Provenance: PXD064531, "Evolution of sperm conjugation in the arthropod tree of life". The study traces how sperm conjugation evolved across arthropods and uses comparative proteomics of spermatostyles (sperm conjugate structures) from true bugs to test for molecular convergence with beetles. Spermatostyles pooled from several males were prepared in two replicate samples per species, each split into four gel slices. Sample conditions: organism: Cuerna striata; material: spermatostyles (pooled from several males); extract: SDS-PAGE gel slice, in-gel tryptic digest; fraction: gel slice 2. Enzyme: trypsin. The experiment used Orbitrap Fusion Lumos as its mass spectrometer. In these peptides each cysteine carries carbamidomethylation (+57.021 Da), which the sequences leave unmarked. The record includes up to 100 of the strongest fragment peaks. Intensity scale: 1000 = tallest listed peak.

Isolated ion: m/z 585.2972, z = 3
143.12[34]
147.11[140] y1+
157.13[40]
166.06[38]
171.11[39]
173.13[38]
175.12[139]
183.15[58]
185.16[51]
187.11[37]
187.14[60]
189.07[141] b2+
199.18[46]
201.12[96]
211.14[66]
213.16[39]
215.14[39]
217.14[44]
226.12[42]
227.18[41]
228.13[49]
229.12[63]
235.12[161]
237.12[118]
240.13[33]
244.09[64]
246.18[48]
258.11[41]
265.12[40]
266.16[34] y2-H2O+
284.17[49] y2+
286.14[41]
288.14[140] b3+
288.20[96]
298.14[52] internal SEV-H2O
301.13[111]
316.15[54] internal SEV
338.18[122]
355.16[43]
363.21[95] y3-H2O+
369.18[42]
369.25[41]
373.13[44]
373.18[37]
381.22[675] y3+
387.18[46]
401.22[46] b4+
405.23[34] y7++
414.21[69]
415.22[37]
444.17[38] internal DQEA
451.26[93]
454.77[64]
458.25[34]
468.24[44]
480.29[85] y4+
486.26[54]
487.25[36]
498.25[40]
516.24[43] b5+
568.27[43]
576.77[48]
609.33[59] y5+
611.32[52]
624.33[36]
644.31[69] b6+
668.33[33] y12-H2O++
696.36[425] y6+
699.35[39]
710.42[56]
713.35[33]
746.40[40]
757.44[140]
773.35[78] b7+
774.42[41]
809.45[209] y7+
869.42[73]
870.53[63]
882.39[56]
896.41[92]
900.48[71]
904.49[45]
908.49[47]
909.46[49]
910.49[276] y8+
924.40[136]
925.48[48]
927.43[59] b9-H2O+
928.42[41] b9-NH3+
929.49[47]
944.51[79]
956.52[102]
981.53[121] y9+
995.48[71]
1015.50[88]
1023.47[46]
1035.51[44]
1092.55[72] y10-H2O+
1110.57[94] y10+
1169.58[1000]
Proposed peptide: MGVLDQEATLSEVPHK, confident, 99%
Molecular formula: C75H124N20O26S; Precursor mass error: -1.1 ppm; Explained intensity: 37%; Bond coverage: 14 of 15; Precursor neutral mass: 1752.870 Da; Residues whose order the peaks leave open: M1-G2